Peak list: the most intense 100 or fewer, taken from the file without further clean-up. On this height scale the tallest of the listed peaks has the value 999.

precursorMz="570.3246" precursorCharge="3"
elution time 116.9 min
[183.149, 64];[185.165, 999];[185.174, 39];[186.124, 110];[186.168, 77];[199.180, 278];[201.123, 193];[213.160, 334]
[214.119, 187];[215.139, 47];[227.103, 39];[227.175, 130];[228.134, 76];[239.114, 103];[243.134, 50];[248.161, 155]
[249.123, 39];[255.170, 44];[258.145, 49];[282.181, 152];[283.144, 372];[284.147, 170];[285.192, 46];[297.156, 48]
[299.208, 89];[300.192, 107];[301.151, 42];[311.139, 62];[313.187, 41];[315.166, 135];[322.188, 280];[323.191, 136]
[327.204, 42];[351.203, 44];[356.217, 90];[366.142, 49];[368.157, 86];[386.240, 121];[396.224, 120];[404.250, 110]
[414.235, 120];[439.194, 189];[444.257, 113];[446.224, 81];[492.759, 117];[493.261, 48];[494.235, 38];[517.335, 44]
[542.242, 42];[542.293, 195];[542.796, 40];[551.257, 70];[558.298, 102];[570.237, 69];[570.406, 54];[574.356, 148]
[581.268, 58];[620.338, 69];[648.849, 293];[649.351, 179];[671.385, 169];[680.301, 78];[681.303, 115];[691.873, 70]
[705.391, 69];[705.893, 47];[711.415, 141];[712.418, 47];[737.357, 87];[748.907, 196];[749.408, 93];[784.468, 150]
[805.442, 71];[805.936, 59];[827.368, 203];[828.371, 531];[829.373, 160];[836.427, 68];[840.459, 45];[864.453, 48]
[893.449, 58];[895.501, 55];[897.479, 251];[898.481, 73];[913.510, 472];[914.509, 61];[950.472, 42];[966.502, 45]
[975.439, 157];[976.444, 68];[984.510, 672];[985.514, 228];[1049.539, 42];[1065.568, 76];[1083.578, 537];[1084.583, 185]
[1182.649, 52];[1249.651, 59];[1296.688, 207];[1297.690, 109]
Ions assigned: y2 +TK (248.161), y4 +GV (404.250), y5 +I (517.335), y6 +G (574.356), y7 +H (711.415), y8 +E (840.459), y9 +G (897.479), y10 +S (984.510), y10 2+ (492.759), y11 +V (1083.578), y11 2+ (542.293), y12 +V (1182.649), y13 2+ +G (620.338), y14 +G (1296.688), y14 2+ (648.849), y15 2+ +L (705.391), y16 2+ +S (748.907), y17 2+ +I (805.442), b2 +VI (213.160), b3 +S (300.192), y4-H2O (386.240), y10-H2O (966.502), y11-H2O (1065.568), b3-H2O (282.181), a2 (185.165), internal IS (201.123), internal GGV (214.119), internal LGG (228.134), internal SLG (258.145), internal GGVV (313.187), internal SLGG (315.166), internal LGGV (327.204), a2 isotope (186.168), y10 2+ isotope (493.261), y11 2+ isotope (542.796), y14 2+ isotope (649.351), y15 2+ isotope (705.893), y7 isotope (712.418), y16 2+ isotope (749.408), y17 2+ isotope (805.936), y9 isotope (898.481), y10 isotope (985.514), y11 isotope (1084.583), y14 isotope (1297.690)
ID: VISLGGVVSGEHGIGVTK, 0.99
Share of listed intensity explained: 53% | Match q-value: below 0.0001

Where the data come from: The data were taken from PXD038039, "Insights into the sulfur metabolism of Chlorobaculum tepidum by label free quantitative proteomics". Sample organism: Chlorobaculum tepidum TLS. For digestion, trypsin was used. The method of fragmentation was HCD.